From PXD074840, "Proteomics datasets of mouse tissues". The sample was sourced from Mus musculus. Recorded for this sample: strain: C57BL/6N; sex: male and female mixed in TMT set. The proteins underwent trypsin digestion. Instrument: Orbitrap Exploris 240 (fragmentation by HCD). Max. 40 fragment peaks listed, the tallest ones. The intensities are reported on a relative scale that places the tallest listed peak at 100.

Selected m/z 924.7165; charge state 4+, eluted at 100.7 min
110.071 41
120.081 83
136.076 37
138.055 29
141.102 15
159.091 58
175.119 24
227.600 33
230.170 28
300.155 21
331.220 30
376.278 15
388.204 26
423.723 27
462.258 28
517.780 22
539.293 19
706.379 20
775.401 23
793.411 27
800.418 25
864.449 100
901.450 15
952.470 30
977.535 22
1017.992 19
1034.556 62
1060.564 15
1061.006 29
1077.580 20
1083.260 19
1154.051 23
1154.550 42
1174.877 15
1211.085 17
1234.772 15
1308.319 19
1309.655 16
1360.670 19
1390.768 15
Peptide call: (tmt)-MTPFSAIGLELWSMTSDIFFDNFIISGDRR
Probability: 0.90
PTMs: a TMT 6/10/11-plex tag on the N-terminus; Elemental formula: C166[13C]4H256N39[15N]O48S2; Monoisotopic mass: 3694.8367 Da; Mass error: +0.1 ppm; Share of listed intensity explained: 61%; Cleavages seen: 13 of 29; Organism: Mus musculus
Marked peaks:
110.071 41 ?
120.081 83 Imm-F
136.076 37 ?
138.055 29 ?
141.102 15 ?
159.091 58 Imm-W
175.119 24 y1
227.600 33 ?
230.170 28 intact tag
300.155 21 int. GLE
331.220 30 y2
376.278 15 ?
388.204 26 ?
423.723 27 ?
462.258 28 b2
517.780 22 ?
539.293 19 y9++
706.379 20 b4
775.401 23 b5-H2O
793.411 27 b5
800.418 25 y13++
864.449 100 b6
901.450 15 y15++
952.470 30 ?
977.535 22 b7
1017.992 19 ?
1034.556 62 b8
1060.564 15 ?
1061.006 29 y18++
1077.580 20 y9
1083.260 19 ?
1154.051 23 y19++
1154.550 42 y19++ 13C
1174.877 15 ?
1211.085 17 ?
1234.772 15 ?
1308.319 19 ?
1309.655 16 ?
1360.670 19 ?
1390.768 15 ?